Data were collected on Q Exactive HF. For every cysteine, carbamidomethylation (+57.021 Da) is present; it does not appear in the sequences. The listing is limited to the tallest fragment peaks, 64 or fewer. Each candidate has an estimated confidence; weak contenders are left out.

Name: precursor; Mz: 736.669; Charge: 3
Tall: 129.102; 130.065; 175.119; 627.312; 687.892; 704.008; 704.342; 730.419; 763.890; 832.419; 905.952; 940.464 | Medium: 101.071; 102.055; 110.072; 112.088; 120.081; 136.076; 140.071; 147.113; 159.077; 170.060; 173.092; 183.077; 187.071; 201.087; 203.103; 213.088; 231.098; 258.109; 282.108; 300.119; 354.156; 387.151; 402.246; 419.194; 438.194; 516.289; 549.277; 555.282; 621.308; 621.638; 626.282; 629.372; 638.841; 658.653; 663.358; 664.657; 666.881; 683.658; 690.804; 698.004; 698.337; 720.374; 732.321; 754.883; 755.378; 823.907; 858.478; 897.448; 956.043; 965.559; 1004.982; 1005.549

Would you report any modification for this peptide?
Yes. Reportable: phosphorylation on S3.

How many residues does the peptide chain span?
The peptide has 17 residues.

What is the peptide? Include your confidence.
TES[+79.9663]FHSYRDFQTINLNR
Estimated confidence: 0.98

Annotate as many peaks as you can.
175.119 y1, 402.246 y3, 516.289 y4, 629.372 y5, 730.419 y6, 858.478 y7, 1005.549 y8, 638.841 y10++, 720.374 y11++, 763.890 y12++, 832.419 y13++, 905.952 y14++, 231.098 b2, 754.883 y12-H2O++, 755.378 y12-NH3++, 823.907 y13-NH3++, 897.448 y14-NH3++, 940.464 y15-H3PO4++, 1004.982 y16-H3PO4++, 213.088 b2-H2O, 300.119 b3-H3PO4, 690.804 b11-H3PO4++, 203.103 a2, 704.008 parent-H3PO4+++, 101.071 Q immonium, 102.055 E immonium, 110.072 H immonium, 112.088 R-NH3 immonium, 120.081 F immonium, 136.076 Y immonium, 704.342 parent-H3PO4+++ 13C

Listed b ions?
b2.